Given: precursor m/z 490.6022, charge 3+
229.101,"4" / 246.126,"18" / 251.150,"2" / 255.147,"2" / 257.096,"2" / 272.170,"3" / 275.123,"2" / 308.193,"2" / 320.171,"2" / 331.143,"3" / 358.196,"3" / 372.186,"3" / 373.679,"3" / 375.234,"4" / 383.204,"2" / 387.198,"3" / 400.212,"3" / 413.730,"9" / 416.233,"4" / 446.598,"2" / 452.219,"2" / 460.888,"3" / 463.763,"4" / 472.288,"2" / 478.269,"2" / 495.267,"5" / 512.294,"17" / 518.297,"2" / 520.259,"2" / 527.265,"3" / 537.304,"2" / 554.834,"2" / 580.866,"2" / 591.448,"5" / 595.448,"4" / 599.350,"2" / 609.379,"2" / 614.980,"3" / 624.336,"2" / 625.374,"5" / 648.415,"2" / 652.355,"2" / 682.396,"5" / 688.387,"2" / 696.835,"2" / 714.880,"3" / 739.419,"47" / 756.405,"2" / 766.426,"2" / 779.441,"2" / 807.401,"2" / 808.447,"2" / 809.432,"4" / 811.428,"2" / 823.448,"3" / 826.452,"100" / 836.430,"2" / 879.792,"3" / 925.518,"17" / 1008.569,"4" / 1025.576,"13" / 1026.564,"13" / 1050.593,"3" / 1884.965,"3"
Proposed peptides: {"C(+57.02)LGITVSGGIHISR": 0.99}
Modifications: carbamidomethylation on C1; Molecular formula: C62H108N20O19S; Theoretical neutral mass: 1468.7820 Da; Intensity explained: 66%; Backbone bonds with an ion: 9 of 13; Protein: Fatty acid synthase (Fasn, P19096); Residues: 1084-1097; Species: Mus musculus; Measured neutral mass: 1468.785 Da; Order not shown by the fragments: C1-G3, I12-R14
Identified fragments:
826.452  y8
739.419  y7
246.126  a2
925.518  y9
512.294  y4
1026.564  y10
413.730  y8²⁺
495.267  y4-NH3
625.374  y5
682.396  y6
375.234  y3
809.432  y8-NH3
527.265  b5-H2O
331.143  b3
808.447  y8-H2O
251.150  internal IH

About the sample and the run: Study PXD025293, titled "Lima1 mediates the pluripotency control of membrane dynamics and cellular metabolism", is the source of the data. Sample species: Mus musculus. Sample details: treatment: proximity-dependent biotinylation of Lima1 interactors; extract: anti-biotin antibody enrichment of biotinylated peptides. Enzymatic digestion was performed using trypsin. Source instrument: timsTOF Pro. These are deconvoluted peaks, so an ion of higher charge, the precursor included, can appear at its 1+ m/z.